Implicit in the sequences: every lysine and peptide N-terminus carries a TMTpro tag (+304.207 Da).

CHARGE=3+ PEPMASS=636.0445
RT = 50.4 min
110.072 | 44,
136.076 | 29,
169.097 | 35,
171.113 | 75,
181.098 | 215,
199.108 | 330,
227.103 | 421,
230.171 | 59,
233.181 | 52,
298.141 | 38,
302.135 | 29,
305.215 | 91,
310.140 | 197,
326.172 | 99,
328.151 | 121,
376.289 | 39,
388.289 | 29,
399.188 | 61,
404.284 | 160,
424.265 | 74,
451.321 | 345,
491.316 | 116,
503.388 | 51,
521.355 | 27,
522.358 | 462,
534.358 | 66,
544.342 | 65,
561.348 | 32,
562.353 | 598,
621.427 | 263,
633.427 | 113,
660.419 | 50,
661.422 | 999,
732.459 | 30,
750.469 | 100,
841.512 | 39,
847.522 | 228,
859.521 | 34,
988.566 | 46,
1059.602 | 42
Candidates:
#1 VSAVPTEAPEVAK, confident
PTMs: only the fixed ones
Calculated mass: 1905.1068 Da
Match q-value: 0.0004
Species: Mus musculus
Measured neutral mass: 1905.112 Da
Order not shown by the fragments: P5-T6
What each peak is: 169.10 = AP internal, 171.11 = AV internal, 181.10 = PT-H2O internal, 199.11 = PT internal, 227.10 = PE internal, 298.14 = EAP internal, 302.14 = TEA internal, 305.22 = whole tag, 310.14 = PTE-H2O internal, 326.17 = PEV internal, 328.15 = PTE internal, 376.29 = a(1), 399.19 = PTEA internal, 404.28 = b(1), 424.27 = y(5)++, 451.32 = y(1), 491.32 = b(2), 522.36 = y(2), 534.36 = a(3), 544.34 = b(3)-H2O, 562.35 = b(3), 621.43 = y(3), 633.43 = a(4), 661.42 = b(4), 732.46 = y(4)-H2O, 750.47 = y(4), 841.51 = b(6)-H2O, 847.52 = y(5), 859.52 = b(6), 988.57 = b(7), 1059.60 = b(8)

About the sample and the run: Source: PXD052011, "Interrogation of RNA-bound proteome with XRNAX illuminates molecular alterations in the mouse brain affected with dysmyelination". The biological material was derived from Mus musculus. Sample conditions: material: whole brain. Protein digestion was performed with trypsin. The fragmentation method was HCD, and the measurements were made on Q Exactive HF-X.